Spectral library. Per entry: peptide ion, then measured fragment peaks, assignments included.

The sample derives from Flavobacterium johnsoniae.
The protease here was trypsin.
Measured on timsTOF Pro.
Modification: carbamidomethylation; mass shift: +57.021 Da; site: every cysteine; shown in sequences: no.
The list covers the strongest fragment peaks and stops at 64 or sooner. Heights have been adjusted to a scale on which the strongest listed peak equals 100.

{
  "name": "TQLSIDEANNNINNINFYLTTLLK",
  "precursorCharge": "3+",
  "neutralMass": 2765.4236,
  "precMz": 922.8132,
  "mz_values": [343.204,394.176,414.178,430.220,456.220,474.325,525.301,543.317,552.274,569.756,570.232,575.371,603.289,635.799,639.818,640.796,645.337,648.822,650.250,651.349,656.311,657.321,657.819,658.246,658.334,660.348,688.466,727.288,740.838,743.331,766.346,770.372,771.860,827.910,840.372,841.416,851.523,853.145,858.423,876.911,889.986,906.816,912.471,913.138,917.146,927.147,954.426,972.469,982.514,998.594,999.599,1066.064,1088.494,1103.551,1112.635,1182.516,1200.550,1225.708,1226.727,1261.668,1295.600,1453.809,1980.996,2537.334],
  "intensity_values": [22,12,15,21,9,9,51,21,9,9,9,31,11,9,9,11,9,9,9,9,10,20,20,9,28,16,13,15,10,15,11,14,21,13,11,10,16,10,26,9,9,13,11,14,17,11,10,15,16,29,30,9,10,10,100,20,92,13,12,9,16,30,23,24],
  "assignment": ["b3","","","","int(NNNI)","y4","b5-H2O","b5","","","","y5","","","","","","","","","","","","","b6","","y6","","","","","b7-NH3","","","","","y7","","b8","","","","","","p-NH3+++","","","b9","","y8","y8 M+1","","","y19-H2O++","y9","b11-H2O","b11","y10","","","b12-H2O","y12","","y22"]
}
Match confidence: 0.99

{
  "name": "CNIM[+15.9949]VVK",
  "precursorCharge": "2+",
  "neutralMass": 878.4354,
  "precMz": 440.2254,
  "mz_values": [230.055,243.116,246.185,259.098,261.125,275.080,326.115,342.179,342.191,343.141,343.161,345.249,353.123,354.210,360.169,360.193,372.143,385.199,387.147,388.161,390.156,393.212,399.722,400.217,402.720,408.175,409.193,410.155,428.285,445.194,454.186,461.239,473.216,474.244,487.262,488.221,493.198,493.276,503.225,503.264,518.179,535.196,542.376,544.373,551.337,573.269,589.380,600.216,606.366,615.347,616.259,617.236,634.275,638.385,653.311,655.417,669.314,671.331,694.395,702.401,703.396,712.374,719.410,730.372],
  "intensity_values": [37,18,17,22,49,58,31,29,26,46,31,90,26,37,56,21,21,24,17,86,18,24,30,21,41,23,18,21,100,23,16,24,17,60,19,17,20,22,22,20,21,58,25,26,23,19,23,17,25,19,25,30,58,16,19,32,26,20,17,16,17,19,76,30],
  "assignment": ["","","y2","","","b2","","","","","","y3","","","a3","int(IM[+15.9949]V)","","","","b3","","","","","","","","","y4-CH4SO","","","","","","","","","","","","b4-NH3","b4","","","","","","","","","b5-H2O","b5-NH3","b5","","","y6-CH4SO","","","","","","","y6",""]
}
Match confidence: 0.98

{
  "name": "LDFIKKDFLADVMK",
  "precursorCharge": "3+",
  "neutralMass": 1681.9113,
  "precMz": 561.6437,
  "mz_values": [229.119,233.164,263.103,278.156,297.195,317.189,331.161,332.159,375.192,399.229,412.229,424.739,431.485,437.204,440.199,452.716,465.685,474.722,477.209,490.266,490.284,493.244,495.754,503.250,504.288,522.279,524.284,555.972,564.270,573.326,581.331,582.347,585.281,598.331,600.740,615.980,617.860,632.366,654.372,676.351,689.374,690.353,712.433,713.363,721.732,722.911,734.902,736.371,745.461,747.415,776.893,785.419,785.916,803.377,818.451,832.422,913.461,938.477,939.444,940.454,1031.572,1078.590,1124.553,1454.799],
  "intensity_values": [18,11,8,10,9,11,8,8,9,7,18,11,14,9,8,8,10,13,10,9,8,9,9,8,8,9,17,9,11,13,12,7,11,21,8,7,10,50,30,9,17,7,7,12,8,8,12,13,35,23,11,14,75,9,8,11,7,16,7,8,9,9,97,100],
  "assignment": ["b2","","","y2","","","","","","int(LADV)","y7++","","","","","","","","","","","","","","b8++","","","p-NH3+++","","","","","","","","","","","y11++","","","","","","","","","","b6","","y13-NH3++","y13++","","","","","","y8","","","","","","y12"]
}
Match confidence: 0.99